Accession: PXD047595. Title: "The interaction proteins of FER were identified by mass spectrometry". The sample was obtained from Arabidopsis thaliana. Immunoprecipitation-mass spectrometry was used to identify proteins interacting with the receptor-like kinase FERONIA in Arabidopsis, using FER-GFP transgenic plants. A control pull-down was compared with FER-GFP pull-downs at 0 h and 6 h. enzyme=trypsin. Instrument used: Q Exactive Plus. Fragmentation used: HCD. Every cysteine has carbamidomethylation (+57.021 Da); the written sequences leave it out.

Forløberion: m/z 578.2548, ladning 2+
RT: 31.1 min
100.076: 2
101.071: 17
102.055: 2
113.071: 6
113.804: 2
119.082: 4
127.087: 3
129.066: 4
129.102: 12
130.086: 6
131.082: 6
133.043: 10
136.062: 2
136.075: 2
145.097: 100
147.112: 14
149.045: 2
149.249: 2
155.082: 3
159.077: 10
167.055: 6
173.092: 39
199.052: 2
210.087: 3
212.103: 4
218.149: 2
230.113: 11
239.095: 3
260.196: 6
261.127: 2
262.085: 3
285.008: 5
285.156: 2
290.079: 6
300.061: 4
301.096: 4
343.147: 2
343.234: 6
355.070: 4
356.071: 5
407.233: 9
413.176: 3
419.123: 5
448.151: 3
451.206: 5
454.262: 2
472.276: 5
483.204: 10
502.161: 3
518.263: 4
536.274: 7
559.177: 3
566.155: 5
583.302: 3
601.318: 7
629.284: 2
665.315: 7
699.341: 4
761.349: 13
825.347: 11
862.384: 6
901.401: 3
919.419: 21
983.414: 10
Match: TAGTCEEM(+15.99)IK (about even) / TAGTCEEM(+15.99)LK (about even)
The I/L forms fit the peaks equally well.
Observed mass: 1154.495 Da
Fragment assignments for the first candidate: 101.071 = int AG-CO | 102.055 = immonium E | 129.066 = int AG | 129.102 = y1-H2O | 130.086 = y1-NH3 | 131.082 = int GT-CO | 133.043 = immonium C(cam) | 145.097 = a2 | 147.112 = y1 | 155.082 = b2-H2O | 159.077 = int GT | 173.092 = b2 | 212.103 = b3-H2O | 230.113 = b3 | 260.196 = y2 | 261.127 = int M(+15.99)I | 262.085 = int TC | 290.079 = int CE | 343.234 = y3-CH4SO | 407.233 = y3 | 413.176 = y6++ | 419.123 = int CEE | 448.151 = int GTCE | 472.276 = y4-CH4SO | 483.204 = y8-H2O++ | 518.263 = y4-H2O | 536.274 = y4 | 566.155 = int CEEM(+15.99) | 601.318 = y5-CH4SO | 665.315 = y5 | 761.349 = y6-CH4SO | 825.347 = y6 | 919.419 = y8-CH4SO | 983.414 = y8